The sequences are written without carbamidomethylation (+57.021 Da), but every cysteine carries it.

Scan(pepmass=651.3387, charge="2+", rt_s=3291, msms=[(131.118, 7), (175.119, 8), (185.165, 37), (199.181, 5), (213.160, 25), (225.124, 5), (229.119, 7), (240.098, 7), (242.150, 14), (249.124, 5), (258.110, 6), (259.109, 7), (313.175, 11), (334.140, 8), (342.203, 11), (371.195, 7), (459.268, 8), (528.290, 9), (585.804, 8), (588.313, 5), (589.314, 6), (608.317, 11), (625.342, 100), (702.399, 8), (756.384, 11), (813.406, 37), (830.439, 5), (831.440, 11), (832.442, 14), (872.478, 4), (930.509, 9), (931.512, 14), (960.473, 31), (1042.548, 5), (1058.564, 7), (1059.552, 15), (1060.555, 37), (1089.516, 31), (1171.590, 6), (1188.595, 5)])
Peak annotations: 175.119 (y1), 528.290 (y5), 625.342 (y6), 313.175 (y6^2), 756.384 (y7), 813.406 (y8), 960.473 (y9), 1089.516 (y10), 1188.595 (y11), 213.160 (b2), 342.203 (b3), 608.317 (y6-NH3), 185.165 (a2), 229.119 (int VE), 334.140 (int EFG)
Top hit: IVEFGMPPAGQR [0.99]
Molecular formula: C58H92N16O16S; Mass error: +2.3 ppm; Measured neutral mass: 1300.663 Da
Looks chimeric with: IQEVEIEGLNR, 2+, precursor 650.35. Ions: 242.150 (b2), 371.195 (b3), 459.268 (y4), 588.313 (y5), 830.439 (y7)

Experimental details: Organism(s): Moorella thermoacetica ATCC 39073. Proteomics of the Moorella thermoacetica-CdS photosynthetic biohybrid system, aiming to clarify electron transport, CO2 fixation and energy production. Sample conditions: strain: ATCC 39073. Cleaved with trypsin. Fragmentation was carried out by HCD, with Orbitrap Fusion Lumos as the instrument.